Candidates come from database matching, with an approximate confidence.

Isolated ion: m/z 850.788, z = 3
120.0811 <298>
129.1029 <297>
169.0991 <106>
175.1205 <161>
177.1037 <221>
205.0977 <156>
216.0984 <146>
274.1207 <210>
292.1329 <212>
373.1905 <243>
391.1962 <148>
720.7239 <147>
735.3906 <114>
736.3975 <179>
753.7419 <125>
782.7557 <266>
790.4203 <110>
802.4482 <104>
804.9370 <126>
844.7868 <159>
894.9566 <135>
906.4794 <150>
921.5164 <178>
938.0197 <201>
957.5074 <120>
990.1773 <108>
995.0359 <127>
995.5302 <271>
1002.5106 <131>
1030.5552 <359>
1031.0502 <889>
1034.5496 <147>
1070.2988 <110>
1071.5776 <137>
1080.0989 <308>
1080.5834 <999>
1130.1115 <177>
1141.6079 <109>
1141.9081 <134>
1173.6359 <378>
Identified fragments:
ion	m/z
immonium F	120.0811
y(1)	175.1205
a(2)	177.1037
b(2)	205.0977
b(3)-H2O	274.1207
b(3)	292.1329
b(4)-H2O	373.1905
b(4)	391.1962
y(21)^3+	753.7419
y(22)^3+	782.7557
precursor-H2O^3+	844.7868
y(9)	906.4794
y(17)^2+	938.0197
y(18)^2+	995.5302
y(19)^2+	1031.0502
y(20)-H2O^2+	1071.5776
y(20)^2+	1080.5834
y(21)^2+	1130.1115
y(22)^2+	1173.6359
Possible identities:
* GFSVVADEIRKLAEQ(+0.98)SSQSTAGIR (0.35)
* GFSVVADEIR(+0.98)KLAEQSSQSTAGIR (0.05)
* something unlisted (0.60)
Precursor neutral mass: 2549.342 Da

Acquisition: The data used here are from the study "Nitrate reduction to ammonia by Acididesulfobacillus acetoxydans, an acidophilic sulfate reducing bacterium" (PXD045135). The specimen is from Acididesulfobacillus acetoxydans. Sample details: strain: DSM 29876; material: cells; medium: anoxic basal medium with glycerol and yeast extract; time: mid-exponential phase; treatment: sulfate as electron acceptor (20 mM sulfate). Protein digestion was performed with trypsin. Fragment spectra were generated by HCD and measured on Orbitrap Exploris 480.